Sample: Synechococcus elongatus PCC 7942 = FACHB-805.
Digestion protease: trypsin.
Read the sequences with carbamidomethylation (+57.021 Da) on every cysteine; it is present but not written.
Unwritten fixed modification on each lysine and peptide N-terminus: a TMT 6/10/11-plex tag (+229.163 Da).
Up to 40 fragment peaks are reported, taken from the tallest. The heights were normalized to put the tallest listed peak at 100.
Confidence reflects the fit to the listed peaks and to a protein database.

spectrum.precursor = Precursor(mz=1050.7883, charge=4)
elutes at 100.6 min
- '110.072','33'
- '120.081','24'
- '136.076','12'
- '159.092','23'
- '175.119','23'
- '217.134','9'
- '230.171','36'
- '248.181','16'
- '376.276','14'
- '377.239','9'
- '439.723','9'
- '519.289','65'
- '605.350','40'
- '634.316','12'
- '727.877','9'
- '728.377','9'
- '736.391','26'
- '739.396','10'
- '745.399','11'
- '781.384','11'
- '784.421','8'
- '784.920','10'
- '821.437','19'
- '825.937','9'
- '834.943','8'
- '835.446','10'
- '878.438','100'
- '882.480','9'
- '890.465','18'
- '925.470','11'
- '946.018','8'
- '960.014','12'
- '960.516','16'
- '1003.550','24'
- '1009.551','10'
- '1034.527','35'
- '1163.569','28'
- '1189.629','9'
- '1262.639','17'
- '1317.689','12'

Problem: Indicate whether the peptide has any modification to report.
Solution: No, none.

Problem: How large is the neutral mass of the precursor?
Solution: Subtract 1.00728 from the m/z and multiply the result by 4: 4199.124 Da.

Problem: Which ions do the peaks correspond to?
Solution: 175.119 = y1, 519.289 = y5, 634.316 = y6, 781.384 = y7, 878.438 = y8, 439.723 = y8(2+), 1034.527 = y10, 1163.569 = y11, 1262.639 = y12, 377.239 = b1, 605.350 = b3, 736.391 = b4, 890.465 = b6, 1003.550 = b7, 1189.629 = b8, 1317.689 = b9, 727.877 = b10(2+), 784.421 = b11(2+), 834.943 = b12(2+), 960.014 = b14(2+), 1009.551 = b15(2+), 825.937 = b12-H2O(2+), 882.480 = b13-H2O(2+), 110.072 = imm(H), 120.081 = imm(F), 159.092 = imm(W), 230.171 = cleaved tag, 728.377 = b10(2+) iso1, 784.920 = b11(2+) iso1, 835.446 = b12(2+) iso1, 960.516 = b14(2+) iso1

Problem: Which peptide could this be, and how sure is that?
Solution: FIDMPGIWQHLTLHVSQIDENSFVEGVPFDGSSIR
Confidence: very high

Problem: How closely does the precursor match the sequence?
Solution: Referenced to the computed m/z of 1050.7820, the error is +6.0 ppm.

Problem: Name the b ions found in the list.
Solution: b1, b3, b4, b6, b7, b8, b9, b10, b11, b12, b14 and b15.